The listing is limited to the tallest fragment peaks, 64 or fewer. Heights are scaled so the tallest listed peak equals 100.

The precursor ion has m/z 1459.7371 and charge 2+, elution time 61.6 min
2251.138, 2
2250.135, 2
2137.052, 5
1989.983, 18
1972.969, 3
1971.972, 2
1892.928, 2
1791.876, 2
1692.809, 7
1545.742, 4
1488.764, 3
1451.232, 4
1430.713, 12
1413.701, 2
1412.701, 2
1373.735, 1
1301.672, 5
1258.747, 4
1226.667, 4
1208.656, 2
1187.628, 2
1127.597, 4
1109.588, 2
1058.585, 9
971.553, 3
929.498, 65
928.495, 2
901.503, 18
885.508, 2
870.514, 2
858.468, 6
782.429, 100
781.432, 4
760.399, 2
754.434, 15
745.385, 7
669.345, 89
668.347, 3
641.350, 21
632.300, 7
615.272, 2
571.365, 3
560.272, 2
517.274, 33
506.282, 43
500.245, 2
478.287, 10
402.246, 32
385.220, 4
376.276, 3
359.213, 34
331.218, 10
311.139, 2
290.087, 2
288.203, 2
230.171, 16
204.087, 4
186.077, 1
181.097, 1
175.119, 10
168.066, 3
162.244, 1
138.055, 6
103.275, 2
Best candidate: [TMT6plex]-EFYLFPTVFDENESLLLDDNIR
Probability correct: 99%
Also possible: none
Modified residues: a TMT 6/10/11-plex tag on the N-terminus; Formula: C132[13C]4H201N28[15N]O42; Calculated monoisotopic mass: 2917.4588 Da; Explained intensity: 93%; Bonds covered: 21 of 21
Interpreted peaks:
* 175.119 = y1
* 230.171 = tag ion
* 288.203 = y2
* 311.139 = int FY
* 331.218 = a1
* 359.213 = b1
* 385.220 = y3-NH3
* 402.246 = y3
* 478.287 = a2
* 500.245 = y4-NH3
* 506.282 = b2
* 517.274 = y4
* 560.272 = int PTVFD
* 615.272 = y5-NH3
* 632.300 = y5
* 641.350 = a3
* 669.345 = b3
* 745.385 = y6
* 754.434 = a4
* 782.429 = b4
* 858.468 = y7
* 901.503 = a5
* 929.498 = b5
* 971.553 = y8
* 1058.585 = y9
* 1109.588 = b7-H2O
* 1127.597 = b7
* 1187.628 = y10
* 1208.656 = b8-H2O
* 1226.667 = b8
* 1301.672 = y11
* 1373.735 = b9
* 1412.701 = y12-H2O
* 1413.701 = y12-H2O M+1
* 1430.713 = y12
* 1451.232 = precursor-NH3++
* 1488.764 = b10
* 1545.742 = y13
* 1692.809 = y14
* 1791.876 = y15
* 1892.928 = y16
* 1971.972 = y17-H2O
* 1972.969 = y17-NH3
* 1989.983 = y17
* 2137.052 = y18
* 2250.135 = y19
* 2251.138 = y19 M+1

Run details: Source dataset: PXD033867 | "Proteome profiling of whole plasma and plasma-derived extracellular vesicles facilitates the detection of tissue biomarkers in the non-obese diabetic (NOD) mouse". The sample originates from Mus musculus. Recorded for this sample: strain: NOD; fraction: HiRIEF fraction 01. The proteins had been digested by trypsin. Setup: Q Exactive HF, HCD.